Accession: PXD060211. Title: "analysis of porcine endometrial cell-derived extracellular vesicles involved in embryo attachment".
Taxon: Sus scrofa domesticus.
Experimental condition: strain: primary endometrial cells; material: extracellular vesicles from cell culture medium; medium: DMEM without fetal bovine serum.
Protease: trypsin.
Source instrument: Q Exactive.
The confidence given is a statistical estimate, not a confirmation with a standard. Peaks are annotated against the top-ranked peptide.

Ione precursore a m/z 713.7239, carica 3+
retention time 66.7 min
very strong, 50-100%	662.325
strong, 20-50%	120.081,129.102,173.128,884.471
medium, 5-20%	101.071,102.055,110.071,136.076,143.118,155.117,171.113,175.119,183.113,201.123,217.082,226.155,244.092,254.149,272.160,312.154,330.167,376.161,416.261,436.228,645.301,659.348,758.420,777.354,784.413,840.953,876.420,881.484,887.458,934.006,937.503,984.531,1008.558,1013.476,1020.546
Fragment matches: y1 175.119, y4 416.261, y7 659.348, y8 758.420, y9 887.458, b2 171.113, a2 143.118, imm. E 102.055
Candidate: AVLGLWGKVNVDEVGGEALGR
Conf.: fairly confident, 90%
Other contenders: -
Precursor error: +0.7 ppm
Share of listed intensity explained: 18%
Precursor neutral mass: 2138.150 Da
Peptide ends: one end was not made by the enzyme
Order not fixed by the main ion series: A1-V2, L3-D12, G15-E17, A18-G20